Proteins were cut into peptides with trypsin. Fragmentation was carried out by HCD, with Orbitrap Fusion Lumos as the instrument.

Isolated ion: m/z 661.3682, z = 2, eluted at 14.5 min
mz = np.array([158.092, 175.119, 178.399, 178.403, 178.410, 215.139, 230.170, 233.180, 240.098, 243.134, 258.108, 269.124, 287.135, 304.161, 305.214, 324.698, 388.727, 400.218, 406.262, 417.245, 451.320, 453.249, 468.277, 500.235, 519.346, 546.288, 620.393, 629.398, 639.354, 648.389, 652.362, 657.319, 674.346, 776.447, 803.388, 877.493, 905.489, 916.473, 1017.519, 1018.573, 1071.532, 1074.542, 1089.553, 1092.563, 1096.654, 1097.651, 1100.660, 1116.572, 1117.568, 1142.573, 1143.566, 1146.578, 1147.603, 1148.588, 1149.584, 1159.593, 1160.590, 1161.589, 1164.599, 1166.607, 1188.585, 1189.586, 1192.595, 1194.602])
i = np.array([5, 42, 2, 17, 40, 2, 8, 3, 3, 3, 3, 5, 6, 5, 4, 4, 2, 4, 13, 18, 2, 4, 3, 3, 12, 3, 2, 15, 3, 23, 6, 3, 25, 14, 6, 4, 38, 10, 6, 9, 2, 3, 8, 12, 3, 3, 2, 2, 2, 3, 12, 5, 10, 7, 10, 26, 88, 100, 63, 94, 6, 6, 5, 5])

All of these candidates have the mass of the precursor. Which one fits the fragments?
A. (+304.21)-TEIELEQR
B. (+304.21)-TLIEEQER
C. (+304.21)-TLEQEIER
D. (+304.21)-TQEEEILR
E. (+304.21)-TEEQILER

C fits best.

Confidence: 99%
Peak identities: y1 (175.12); b5 (905.49); y5 (674.35); b3 (648.39); y3 (417.25); b4 (776.45); b1 (406.26); b2 (519.35); y7 (916.47); b6 (1018.57); y2-NH3 (287.14); parent-H2O(2+) (652.36); y6 (803.39); y2 (304.16); y1-NH3 (158.09); cleaved tag (305.21); a5 (877.49); y3-NH3 (400.22); y4 (546.29); int LEQE (500.24); y5-NH3 (657.32); a3 (620.39)